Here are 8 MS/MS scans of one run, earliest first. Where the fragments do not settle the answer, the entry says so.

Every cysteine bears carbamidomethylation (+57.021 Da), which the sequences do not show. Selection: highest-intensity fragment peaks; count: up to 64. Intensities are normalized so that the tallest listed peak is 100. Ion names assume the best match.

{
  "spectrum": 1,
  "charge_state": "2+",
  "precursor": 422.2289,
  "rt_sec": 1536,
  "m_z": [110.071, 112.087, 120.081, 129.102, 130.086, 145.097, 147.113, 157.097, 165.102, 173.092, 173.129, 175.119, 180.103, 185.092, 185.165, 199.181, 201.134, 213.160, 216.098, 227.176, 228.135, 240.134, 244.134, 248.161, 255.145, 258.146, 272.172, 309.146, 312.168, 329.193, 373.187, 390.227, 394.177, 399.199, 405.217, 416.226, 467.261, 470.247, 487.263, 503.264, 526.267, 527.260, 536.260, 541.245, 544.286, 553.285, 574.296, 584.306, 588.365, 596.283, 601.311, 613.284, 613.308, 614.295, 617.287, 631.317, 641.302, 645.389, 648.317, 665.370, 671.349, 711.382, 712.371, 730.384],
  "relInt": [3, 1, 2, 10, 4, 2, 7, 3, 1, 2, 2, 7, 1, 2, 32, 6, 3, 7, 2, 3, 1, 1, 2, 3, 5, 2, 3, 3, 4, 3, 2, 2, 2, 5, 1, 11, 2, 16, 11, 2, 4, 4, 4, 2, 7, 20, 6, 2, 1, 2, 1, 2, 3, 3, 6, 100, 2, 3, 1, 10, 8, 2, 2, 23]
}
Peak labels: none
Putative IDs: none found
Seems to contain ions of: LVSQSGPR/2 at m/z 422.24, with 175.119: y1, 213.160: b2, 272.172: y2, 329.193: y3, 416.226: y4, 544.286: y5, 631.317: y6, 730.384: y7

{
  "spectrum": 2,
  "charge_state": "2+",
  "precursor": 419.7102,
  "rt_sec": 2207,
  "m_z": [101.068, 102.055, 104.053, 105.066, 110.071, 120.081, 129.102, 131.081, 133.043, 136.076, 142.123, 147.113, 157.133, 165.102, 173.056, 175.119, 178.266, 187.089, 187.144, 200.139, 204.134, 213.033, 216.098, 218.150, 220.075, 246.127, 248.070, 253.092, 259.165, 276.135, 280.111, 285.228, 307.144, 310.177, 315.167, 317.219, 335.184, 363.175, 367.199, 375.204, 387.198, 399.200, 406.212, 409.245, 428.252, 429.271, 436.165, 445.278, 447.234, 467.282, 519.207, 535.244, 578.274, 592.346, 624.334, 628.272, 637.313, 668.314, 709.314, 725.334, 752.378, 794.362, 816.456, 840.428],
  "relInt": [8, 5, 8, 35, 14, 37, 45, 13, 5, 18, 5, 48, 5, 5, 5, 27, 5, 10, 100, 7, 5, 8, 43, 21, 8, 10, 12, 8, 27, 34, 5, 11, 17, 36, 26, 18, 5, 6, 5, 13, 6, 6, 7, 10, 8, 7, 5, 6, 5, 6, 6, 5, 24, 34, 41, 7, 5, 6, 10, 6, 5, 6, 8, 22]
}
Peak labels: 147.113: y1, 129.102: y1-H2O, 136.076: immonium Y, 628.272: y5, 363.175: y6²⁺, 725.334: y6, 204.134: y2, 133.043: immonium C(cam), 367.199: y3
Putative IDs:
- LPTCYGK (prob. 60%)

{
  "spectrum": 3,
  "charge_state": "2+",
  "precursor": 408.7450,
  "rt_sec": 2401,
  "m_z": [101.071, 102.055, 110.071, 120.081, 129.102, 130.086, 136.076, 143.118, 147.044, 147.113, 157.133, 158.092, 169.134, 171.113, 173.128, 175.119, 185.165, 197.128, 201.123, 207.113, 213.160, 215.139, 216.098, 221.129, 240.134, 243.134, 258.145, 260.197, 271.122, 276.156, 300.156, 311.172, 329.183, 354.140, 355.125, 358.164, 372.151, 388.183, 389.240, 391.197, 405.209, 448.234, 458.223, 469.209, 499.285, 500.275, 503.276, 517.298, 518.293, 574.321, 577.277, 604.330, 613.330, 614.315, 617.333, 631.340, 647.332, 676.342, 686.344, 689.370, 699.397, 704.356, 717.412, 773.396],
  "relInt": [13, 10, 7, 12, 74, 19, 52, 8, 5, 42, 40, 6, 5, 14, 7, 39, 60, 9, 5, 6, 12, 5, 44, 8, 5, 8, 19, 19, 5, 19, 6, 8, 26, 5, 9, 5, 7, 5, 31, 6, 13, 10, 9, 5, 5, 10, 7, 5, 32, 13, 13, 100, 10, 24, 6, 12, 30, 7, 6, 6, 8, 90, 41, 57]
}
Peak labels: 604.330: y5, 129.102: y1-H2O, 185.165: a2, 147.113: y1, 717.412: y6, 389.240: y3, 329.183: LSQ internal, 258.145: y2-H2O, 130.086: y1-NH3, 276.156: y2, 101.071: immonium Q, 213.160: b2, 500.275: y4-NH3, 102.055: immonium E, 458.223: SQLE internal, 311.172: LSQ-H2O internal, 699.397: y6-H2O, 499.285: y4-H2O, 517.298: y4
Putative IDs:
- VLSQLEK (prob. 90%)
Formula: C36H65N9O12
Calculated monoisotopic mass: 815.4753 Da
Order not shown by the fragments: none
Apparently also in the isolation window: YCKPVECIR/3 at m/z 408.87, with 175.119: y1, 448.234: y3, 577.277: y4, 676.342: y5, 773.396: y6

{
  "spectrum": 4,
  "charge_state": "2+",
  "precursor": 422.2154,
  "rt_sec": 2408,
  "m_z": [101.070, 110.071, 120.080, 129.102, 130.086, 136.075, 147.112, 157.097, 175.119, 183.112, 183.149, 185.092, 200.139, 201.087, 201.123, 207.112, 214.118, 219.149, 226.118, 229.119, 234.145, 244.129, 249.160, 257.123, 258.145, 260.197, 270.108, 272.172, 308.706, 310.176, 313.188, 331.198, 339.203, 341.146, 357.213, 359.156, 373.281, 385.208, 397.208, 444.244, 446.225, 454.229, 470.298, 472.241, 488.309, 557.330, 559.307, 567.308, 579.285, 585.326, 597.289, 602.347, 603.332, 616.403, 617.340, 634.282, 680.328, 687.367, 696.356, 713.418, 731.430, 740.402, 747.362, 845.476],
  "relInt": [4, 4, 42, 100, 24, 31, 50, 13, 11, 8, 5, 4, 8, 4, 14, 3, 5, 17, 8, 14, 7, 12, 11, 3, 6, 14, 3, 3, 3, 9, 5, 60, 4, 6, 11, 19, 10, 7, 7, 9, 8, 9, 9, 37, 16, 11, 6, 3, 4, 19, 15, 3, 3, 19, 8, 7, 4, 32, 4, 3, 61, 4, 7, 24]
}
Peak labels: 129.102: y1-H2O, 147.112: y1, 120.080: immonium F, 136.075: immonium Y, 130.086: y1-NH3, 219.149: a2, 597.289: y5, 310.176: y2, 397.208: y3, 696.356: y6
Putative IDs:
- FVAESYK (prob. 90%)
Formula: C40H58N8O12
Calculated monoisotopic mass: 842.4174 Da
Order not shown by the fragments: A3-E4
Apparently also in the isolation window: GVGAIDPSK/2 at m/z 422.23, with 157.097: b2, 214.118: b3, 234.145: y2, 331.198: y3, 446.225: y4, 559.307: y5, 687.367: y7

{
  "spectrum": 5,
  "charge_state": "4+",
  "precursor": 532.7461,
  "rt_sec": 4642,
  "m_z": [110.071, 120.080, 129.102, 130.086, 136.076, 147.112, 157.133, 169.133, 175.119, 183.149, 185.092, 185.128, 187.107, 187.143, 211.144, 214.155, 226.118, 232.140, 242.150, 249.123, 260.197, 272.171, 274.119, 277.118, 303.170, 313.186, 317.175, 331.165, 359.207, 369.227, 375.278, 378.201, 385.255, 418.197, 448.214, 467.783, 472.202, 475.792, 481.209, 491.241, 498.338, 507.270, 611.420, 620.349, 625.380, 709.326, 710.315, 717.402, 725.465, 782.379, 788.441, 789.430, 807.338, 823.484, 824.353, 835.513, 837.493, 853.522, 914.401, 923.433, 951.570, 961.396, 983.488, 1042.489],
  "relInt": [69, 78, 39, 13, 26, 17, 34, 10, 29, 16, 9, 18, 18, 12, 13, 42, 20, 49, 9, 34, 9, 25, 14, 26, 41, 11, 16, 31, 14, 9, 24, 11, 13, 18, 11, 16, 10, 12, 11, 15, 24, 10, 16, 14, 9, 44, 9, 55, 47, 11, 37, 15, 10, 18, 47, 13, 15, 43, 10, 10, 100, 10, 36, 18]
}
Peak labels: none
Putative IDs: no reliable match
Seems to contain ions of: LPQNLLLPR/2 at m/z 532.33, with 175.119: y1, 211.144: b2, 272.171: y2, 385.255: y3, 498.338: y4, 611.420: y5, 725.465: y6, 853.522: y7

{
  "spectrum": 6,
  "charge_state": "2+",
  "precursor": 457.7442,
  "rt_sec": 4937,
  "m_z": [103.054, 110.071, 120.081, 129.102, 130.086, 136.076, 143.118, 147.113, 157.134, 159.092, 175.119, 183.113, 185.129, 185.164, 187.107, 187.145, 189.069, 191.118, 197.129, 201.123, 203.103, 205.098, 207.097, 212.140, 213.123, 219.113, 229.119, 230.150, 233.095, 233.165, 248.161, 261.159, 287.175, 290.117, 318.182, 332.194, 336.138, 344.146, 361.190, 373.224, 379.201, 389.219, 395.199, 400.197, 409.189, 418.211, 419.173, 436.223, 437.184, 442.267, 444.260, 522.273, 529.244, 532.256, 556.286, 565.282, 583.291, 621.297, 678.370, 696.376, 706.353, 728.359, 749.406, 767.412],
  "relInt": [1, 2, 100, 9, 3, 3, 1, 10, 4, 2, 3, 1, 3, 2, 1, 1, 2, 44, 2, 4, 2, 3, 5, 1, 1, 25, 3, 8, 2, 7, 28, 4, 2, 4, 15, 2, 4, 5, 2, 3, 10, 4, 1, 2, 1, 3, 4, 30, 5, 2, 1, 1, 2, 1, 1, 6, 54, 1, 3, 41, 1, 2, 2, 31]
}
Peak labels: none
Putative IDs: unassigned

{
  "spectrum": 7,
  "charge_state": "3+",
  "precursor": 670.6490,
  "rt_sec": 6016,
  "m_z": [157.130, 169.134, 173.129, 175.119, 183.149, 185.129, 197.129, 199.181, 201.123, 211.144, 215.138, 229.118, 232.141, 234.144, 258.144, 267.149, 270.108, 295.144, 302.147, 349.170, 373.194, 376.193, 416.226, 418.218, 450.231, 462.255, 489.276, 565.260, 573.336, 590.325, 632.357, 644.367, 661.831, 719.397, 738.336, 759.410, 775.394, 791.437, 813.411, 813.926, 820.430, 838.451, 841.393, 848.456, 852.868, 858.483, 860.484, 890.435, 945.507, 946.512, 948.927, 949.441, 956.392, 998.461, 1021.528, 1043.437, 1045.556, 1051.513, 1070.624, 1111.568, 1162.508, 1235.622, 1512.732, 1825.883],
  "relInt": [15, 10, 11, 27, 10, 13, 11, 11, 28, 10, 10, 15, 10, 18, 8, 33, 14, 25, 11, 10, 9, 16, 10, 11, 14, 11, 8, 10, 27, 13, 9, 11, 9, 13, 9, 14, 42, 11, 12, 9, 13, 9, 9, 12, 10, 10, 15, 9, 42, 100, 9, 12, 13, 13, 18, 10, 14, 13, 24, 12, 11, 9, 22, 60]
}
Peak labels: none
Putative IDs: no confident match

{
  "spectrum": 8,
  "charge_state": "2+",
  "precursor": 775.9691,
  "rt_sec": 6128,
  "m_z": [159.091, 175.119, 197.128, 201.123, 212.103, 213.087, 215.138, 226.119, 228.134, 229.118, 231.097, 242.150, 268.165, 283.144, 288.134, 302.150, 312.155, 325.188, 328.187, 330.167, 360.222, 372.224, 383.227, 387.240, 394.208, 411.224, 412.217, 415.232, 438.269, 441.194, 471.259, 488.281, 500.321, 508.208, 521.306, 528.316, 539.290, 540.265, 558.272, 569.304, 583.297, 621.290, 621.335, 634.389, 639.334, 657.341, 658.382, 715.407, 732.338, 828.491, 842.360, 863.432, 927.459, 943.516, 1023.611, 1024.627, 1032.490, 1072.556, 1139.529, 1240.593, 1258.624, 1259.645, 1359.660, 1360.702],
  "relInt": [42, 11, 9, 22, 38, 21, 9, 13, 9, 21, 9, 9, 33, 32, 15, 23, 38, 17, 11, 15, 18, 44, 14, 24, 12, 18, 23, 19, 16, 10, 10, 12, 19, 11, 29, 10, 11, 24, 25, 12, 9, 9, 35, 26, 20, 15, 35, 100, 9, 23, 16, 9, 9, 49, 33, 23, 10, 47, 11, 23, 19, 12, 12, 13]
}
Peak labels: none
Putative IDs: none found
Seems to contain ions of: ETVVEVPNVTWEDIGGLQNVK/3 at m/z 776.07, with 231.097: b2, 330.167: b3, 360.222: y3, 488.281: y4, 657.341: b6, 715.407: y7, 828.491: y8, 943.516: y9, 1072.556: y10

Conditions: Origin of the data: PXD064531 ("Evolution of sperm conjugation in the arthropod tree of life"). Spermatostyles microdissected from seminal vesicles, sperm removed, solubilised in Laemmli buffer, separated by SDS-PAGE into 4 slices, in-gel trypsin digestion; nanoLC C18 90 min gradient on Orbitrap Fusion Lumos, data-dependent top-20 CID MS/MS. Experimental condition: organism: Cuerna striata; material: spermatostyles (pooled from several males); extract: SDS-PAGE gel slice, in-gel tryptic digest; fraction: gel slice 2. Digestion enzyme: trypsin. The experiment used Orbitrap Fusion Lumos as its mass spectrometer.